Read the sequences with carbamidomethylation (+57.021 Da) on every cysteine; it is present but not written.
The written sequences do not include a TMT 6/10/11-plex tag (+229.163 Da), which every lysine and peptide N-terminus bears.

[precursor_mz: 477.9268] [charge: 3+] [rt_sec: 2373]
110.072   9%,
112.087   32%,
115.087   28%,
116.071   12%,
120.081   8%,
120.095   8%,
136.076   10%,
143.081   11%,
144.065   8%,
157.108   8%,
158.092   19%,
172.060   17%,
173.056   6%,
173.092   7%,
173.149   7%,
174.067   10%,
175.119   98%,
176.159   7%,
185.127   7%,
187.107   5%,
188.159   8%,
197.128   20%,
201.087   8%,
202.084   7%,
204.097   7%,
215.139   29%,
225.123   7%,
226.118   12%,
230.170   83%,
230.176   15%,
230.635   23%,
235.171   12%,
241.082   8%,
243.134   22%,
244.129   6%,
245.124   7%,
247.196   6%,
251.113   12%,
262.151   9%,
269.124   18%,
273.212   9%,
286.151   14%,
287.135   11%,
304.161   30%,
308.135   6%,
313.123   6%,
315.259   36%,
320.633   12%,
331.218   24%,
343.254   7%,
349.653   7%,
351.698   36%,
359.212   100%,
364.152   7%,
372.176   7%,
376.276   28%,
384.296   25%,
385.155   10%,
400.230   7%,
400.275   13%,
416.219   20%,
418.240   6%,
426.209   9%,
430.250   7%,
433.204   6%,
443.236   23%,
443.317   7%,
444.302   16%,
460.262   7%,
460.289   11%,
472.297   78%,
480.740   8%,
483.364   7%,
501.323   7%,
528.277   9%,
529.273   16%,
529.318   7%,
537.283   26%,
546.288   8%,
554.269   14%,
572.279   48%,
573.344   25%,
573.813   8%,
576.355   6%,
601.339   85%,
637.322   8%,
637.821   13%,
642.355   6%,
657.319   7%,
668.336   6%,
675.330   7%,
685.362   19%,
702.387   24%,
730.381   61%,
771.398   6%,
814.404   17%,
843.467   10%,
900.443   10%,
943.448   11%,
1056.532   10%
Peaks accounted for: y1 at 175.12; y2 at 304.16; y3 at 460.26; y3²⁺ at 230.64; y5 at 702.39; y5²⁺ at 351.70; y6²⁺ at 416.22; y7²⁺ at 480.74; y8²⁺ at 537.28; b1 at 359.21; b2 at 472.30; b3 at 601.34; b4 at 730.38; b5 at 843.47; y1-H2O at 157.11; y1-NH3 at 158.09; y2-H2O at 286.15; y2-NH3 at 287.14; y3-NH3 at 443.24; y4-NH3 at 572.28; y5-NH3 at 685.36; y6-NH3 at 814.40; y7-NH3 at 943.45; y8-NH3 at 1056.53; y8-H2O²⁺ at 528.28; a1 at 331.22; a2 at 444.30; a3 at 573.34; int LE-CO at 215.14; int LE-H2O at 225.12; int LE at 243.13; int LEE at 372.18; imm R-NH3 at 112.09; tag ion at 230.17
Top candidate: ELEELERER [0.99]
Calculated mass: 1430.7568 Da; Error: +1.2 ppm; Intensity explained: 61%; Bonds covered: 8 of 8; Protein's organism: Homo sapiens; Measured neutral mass: 1430.759 Da

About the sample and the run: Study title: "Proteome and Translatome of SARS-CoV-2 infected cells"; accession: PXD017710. Species: Homo sapiens. Experimental condition: run type: fraction series; material: cells; fraction: 1. Protease for the digest: trypsin. MS2 spectra: HCD, acquired on Q Exactive HF.